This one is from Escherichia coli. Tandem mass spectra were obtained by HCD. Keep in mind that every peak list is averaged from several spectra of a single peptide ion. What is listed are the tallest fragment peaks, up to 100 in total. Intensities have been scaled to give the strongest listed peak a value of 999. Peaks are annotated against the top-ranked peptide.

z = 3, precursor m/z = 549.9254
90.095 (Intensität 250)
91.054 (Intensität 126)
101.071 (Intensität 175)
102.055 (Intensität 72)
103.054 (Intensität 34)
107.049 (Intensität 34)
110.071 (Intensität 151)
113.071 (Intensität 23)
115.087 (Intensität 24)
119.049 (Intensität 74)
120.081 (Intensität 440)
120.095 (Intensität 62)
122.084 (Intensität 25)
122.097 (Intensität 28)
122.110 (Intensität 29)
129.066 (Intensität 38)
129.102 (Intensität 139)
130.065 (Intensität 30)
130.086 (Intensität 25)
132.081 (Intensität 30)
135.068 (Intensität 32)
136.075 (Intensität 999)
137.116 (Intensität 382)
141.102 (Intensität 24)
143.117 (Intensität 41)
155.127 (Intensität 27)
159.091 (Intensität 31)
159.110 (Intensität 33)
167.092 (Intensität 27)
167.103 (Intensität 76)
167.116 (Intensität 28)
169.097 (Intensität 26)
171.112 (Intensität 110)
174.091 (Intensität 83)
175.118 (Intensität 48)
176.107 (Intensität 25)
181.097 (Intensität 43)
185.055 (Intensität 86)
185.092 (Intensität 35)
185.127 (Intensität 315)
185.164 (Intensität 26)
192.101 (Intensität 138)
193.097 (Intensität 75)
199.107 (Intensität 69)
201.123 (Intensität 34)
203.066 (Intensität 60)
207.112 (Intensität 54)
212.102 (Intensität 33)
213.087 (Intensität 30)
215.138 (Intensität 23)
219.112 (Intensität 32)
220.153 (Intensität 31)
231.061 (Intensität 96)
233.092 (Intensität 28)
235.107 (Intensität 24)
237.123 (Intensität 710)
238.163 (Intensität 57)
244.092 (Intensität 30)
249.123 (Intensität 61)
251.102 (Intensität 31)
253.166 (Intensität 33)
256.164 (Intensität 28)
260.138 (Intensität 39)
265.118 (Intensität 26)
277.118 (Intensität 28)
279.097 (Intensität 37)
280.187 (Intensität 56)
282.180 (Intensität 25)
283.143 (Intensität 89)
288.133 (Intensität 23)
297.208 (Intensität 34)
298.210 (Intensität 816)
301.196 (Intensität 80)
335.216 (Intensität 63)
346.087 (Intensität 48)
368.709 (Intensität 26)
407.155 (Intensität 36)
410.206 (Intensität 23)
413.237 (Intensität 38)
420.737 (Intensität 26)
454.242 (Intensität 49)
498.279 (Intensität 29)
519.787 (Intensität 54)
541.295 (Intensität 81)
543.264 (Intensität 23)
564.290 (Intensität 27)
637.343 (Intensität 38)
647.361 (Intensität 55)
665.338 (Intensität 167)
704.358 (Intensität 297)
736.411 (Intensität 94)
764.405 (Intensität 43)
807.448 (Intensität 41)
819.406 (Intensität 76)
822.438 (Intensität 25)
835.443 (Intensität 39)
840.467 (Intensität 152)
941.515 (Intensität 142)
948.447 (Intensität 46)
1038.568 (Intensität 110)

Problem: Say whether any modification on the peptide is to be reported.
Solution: Yes. To report: a heavy SILAC label on K8 and a heavy SILAC label on R13.

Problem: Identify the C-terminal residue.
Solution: Arginine, symbol R.

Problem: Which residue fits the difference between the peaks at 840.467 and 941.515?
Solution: Gap 101.048: threonine (T), residue mass 101.048.

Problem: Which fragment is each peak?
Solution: 101.071 imm. Q, 136.075 imm. Y, 167.116 y1-H2O, 171.112 internal PT-CO, 181.097 internal PT-H2O, 185.092 internal DP-CO, 185.127 y1, 199.107 internal PT, 203.066 internal DD-CO, 213.087 internal DP, 220.153 internal TK[+8.0142]-H2O, 231.061 internal DD, 237.123 a2, 238.163 internal TK[+8.0142], 244.092 internal QD, 251.102 internal YD-CO, 265.118 b2, 279.097 internal YD, 298.210 y2, 335.216 internal PTK[+8.0142], 346.087 internal DDD, 407.155 internal YQD, 413.237 y3, 420.737 y6++, 498.279 internal PTK[+8.0142]Y, 519.787 y8++, 541.295 y4, 543.264 internal K[+8.0142]YQD, 704.358 y5, 840.467 y6, 941.515 y7, 1038.568 y8

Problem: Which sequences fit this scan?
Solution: TYDDDPTK[+8.0142]YQDLR[+10.0083] (prob. 99%)

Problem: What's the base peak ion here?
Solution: m/z: 136.075 | Ion: imm. Y | Description: the immonium ion of tyrosine

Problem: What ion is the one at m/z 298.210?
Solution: Peak at m/z 298.210, assigned y2: the last 2 residues (LR), charge 1+.